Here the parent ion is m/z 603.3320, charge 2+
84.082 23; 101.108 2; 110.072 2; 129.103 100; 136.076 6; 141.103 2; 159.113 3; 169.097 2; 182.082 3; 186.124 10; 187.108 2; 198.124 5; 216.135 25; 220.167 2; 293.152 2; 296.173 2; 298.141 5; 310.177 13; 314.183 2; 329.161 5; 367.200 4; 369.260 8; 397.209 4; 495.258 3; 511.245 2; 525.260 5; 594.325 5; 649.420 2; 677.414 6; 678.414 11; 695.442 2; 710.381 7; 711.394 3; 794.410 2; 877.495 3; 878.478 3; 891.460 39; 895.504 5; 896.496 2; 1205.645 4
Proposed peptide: VSKPAEVQGKY
Assignment confidence: near certain
Formula: C54H88N14O17
Precursor mass error: +3.5 ppm
Share of listed intensity explained: 37%
From protein: Protein salvador homolog 1 (SAV1, Q9H4B6)
Species: Homo sapiens
Order not shown by the fragments: V1-S2, A5-E6
Labelled peaks: y1 = 182.082 | y2 = 310.177 | y3 = 367.200 | y4 = 495.258 | y5 = 594.325 | y7 = 794.410 | y8 = 891.460 | b2 = 187.108 | b9 = 896.496 | y2-17 = 293.152 | b2-18 = 169.097 | b9-18 = 878.478 | a2 = 159.113 | internal PAE = 298.141 | internal QGK = 314.183 | internal PAEV = 397.209 | imm. K-17 = 84.082 | imm. K = 101.108 | imm. Y = 136.076

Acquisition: Organism of origin: Homo sapiens. Sample conditions: extract: MHC class I immunoprecipitated peptides. The workflow contained no protease digestion step. The spectra were recorded on orbitrap.